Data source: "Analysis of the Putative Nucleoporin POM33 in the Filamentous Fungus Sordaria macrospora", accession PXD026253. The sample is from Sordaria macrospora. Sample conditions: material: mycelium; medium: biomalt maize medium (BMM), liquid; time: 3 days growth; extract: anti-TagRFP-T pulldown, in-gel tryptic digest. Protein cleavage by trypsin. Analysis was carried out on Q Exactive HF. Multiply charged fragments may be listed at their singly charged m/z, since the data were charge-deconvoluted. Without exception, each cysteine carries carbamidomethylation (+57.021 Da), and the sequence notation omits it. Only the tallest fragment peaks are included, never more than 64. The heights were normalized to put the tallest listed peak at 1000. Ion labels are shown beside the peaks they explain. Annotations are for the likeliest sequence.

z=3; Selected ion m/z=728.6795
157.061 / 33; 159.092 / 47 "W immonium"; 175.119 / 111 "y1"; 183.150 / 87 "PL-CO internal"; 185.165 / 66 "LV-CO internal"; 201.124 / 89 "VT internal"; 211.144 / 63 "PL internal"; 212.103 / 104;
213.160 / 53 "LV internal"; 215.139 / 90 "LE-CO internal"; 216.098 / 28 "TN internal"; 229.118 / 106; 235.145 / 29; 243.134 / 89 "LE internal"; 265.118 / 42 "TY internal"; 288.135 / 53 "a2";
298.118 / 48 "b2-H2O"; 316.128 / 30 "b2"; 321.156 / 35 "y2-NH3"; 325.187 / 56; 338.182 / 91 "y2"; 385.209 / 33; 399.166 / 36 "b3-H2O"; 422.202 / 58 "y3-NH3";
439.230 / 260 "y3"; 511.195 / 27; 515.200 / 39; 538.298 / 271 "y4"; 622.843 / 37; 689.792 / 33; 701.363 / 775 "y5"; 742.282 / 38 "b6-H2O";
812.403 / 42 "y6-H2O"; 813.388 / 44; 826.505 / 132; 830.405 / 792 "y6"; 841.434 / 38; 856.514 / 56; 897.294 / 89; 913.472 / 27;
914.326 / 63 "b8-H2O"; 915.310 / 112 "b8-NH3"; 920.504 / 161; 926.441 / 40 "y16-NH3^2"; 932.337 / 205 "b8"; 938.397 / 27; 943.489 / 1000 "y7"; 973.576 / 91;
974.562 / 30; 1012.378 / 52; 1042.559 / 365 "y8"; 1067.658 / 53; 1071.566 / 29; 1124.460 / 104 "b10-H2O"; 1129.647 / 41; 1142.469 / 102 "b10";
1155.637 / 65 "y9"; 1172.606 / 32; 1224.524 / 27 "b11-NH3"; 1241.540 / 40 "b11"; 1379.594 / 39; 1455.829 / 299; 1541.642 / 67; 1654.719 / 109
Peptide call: EWTNNDN[Deamidated]GPLVLEYVTYR
Probability: 0.80
Other contenders: EWTNN[Deamidated]DNGPLVLEYVTYR, 0.05; EWTN[Deamidated]NDNGPLVLEYVTYR, 0.05
Taxon: Sordaria macrospora